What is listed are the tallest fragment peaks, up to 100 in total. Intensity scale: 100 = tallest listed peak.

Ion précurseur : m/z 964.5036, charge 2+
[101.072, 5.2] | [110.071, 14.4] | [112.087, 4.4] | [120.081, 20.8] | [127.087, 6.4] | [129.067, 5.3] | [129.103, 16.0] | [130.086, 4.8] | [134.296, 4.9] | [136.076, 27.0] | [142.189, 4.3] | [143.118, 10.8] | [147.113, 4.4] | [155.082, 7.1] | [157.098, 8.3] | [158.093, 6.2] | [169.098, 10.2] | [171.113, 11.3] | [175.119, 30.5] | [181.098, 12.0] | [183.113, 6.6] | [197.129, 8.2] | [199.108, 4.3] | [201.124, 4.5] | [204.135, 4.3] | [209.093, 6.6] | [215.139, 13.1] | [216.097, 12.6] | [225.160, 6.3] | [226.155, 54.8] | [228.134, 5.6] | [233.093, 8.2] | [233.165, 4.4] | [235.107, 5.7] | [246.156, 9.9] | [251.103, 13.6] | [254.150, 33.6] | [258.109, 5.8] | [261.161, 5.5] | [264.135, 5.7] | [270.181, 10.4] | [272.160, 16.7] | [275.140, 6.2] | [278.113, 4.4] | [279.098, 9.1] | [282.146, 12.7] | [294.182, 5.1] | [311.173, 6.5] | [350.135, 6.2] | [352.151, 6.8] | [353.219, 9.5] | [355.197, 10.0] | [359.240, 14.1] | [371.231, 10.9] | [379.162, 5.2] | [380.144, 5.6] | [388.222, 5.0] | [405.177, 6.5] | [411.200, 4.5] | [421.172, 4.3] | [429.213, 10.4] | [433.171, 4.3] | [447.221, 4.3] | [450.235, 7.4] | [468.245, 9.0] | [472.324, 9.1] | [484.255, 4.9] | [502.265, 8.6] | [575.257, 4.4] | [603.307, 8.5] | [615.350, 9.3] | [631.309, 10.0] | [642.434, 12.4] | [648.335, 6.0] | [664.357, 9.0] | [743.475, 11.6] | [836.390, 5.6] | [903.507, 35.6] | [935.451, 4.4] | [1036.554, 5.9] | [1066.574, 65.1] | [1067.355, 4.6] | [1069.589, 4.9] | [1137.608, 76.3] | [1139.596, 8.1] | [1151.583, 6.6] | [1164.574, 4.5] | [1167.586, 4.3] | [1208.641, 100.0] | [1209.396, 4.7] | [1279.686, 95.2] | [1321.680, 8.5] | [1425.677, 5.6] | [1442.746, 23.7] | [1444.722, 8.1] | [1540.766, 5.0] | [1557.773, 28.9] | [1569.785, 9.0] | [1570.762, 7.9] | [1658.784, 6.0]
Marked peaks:
1208.64 y11
1279.69 y12
1137.61 y10
1066.57 y9
903.51 y8
254.15 int. GLT-H2O
175.12 y1
1557.77 y14
136.08 imm Y
1442.75 y13
272.16 int. GLT
129.10 a2
359.24 y3
251.10 int. N(deam)Y-CO
215.14 int. LT
642.43 y6
743.48 y7
171.11 int. GL
371.23 b4
143.12 int. GL-CO
270.18 b3
631.31 b6-H2O
246.16 y2
353.22 b4-H2O
279.10 int. N(deam)Y
472.32 y4
468.25 b5-H2O
157.10 b2
197.13 int. LT-H2O
350.14 int. N(deam)YA
158.09 y1-NH3
235.11 int. YA
380.14 int. TN(deam)Y
112.09 imm R-NH3
421.17 int. N(deam)YAA
Peptide: VGLTN(deam)YAAAYC(cam)TGLLLAR, 0.90 or VGLTNYAAAYC(cam)TGLLLAR via the M+1 peak, 0.05
The extra dalton could be deamidation or an isotope peak.
Theoretical neutral mass: 1926.9873 Da
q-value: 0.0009
Protein's organism: Homo sapiens
Measured neutral mass: 1926.993 Da
Residues the ladder does not order: V1-G2, G13-L14

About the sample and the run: The study covers Escherichia coli and Homo sapiens. Proteins were digested with trypsin. The spectra were recorded with HCD fragmentation.